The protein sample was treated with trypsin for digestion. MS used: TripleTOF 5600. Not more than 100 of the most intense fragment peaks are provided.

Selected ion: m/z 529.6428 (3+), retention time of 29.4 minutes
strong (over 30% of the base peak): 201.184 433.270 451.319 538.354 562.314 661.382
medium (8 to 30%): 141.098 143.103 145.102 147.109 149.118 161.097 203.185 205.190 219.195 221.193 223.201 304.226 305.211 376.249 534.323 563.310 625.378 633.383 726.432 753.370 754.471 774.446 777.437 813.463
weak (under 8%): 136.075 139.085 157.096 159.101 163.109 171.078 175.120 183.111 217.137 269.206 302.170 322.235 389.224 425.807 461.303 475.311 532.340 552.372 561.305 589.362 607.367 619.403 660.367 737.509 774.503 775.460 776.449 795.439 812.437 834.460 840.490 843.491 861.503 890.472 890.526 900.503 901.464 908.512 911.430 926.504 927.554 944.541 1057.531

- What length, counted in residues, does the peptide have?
  The peptide has 9 residues.

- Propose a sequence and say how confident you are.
    (itraq8)-QEVISTSSK(itraq8) 99%

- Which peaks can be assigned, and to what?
  451.32 → y1
538.35 → y2
625.38 → y3
726.43 → y4
813.46 → y5
433.27 → b1
562.31 → b2
661.38 → b3
861.50 → b5
607.37 → y3-H2O
843.49 → b5-H2O
944.54 → b6-H2O
534.32 → a2
633.38 → a3
302.17 → int(IST)
305.21 → cleaved tag

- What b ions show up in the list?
  b1, b2, b3 and b5.

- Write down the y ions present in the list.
  y1, y2, y3, y4 and y5.

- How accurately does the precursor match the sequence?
  The error is -4.5 ppm relative to the theoretical m/z of 529.6452.